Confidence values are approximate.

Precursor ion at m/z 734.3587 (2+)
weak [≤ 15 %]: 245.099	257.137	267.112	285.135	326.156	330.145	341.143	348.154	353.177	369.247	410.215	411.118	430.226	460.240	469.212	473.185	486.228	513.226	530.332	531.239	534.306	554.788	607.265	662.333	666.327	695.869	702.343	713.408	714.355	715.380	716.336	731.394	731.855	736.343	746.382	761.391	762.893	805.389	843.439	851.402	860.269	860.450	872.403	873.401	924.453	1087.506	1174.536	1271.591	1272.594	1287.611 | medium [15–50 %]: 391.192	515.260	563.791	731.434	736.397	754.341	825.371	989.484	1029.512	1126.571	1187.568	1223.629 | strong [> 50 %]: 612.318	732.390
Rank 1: [Acetyl]-AMPPPGNVTTPSEK, probability 90%
Monoisotopic mass: 1466.7075 Da | Mass error: -3.2 ppm | Explained intensity: 33% | Cleavages seen: 6 of 13 | Order not shown by the fragments: A1-M2, P5-N7, P11-K14
Peaks accounted for: y12²⁺ 612.318 | y11 1126.571 | y11²⁺ 563.791 | y10 1029.512 | y12 1223.629 | y10²⁺ 515.260 | b11-H2O 1087.506 | y4 460.240 | y11-H2O²⁺ 554.788 | b2 245.099 | y6 662.333 | y7 761.391 | b12-H2O 1174.536

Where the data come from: The origin of the sample is Arabidopsis thaliana. Sample conditions: extract: IgG bead affinity purification, in-gel tryptic digest. Peptides were produced with trypsin as the protease. The spectra were recorded on maXis.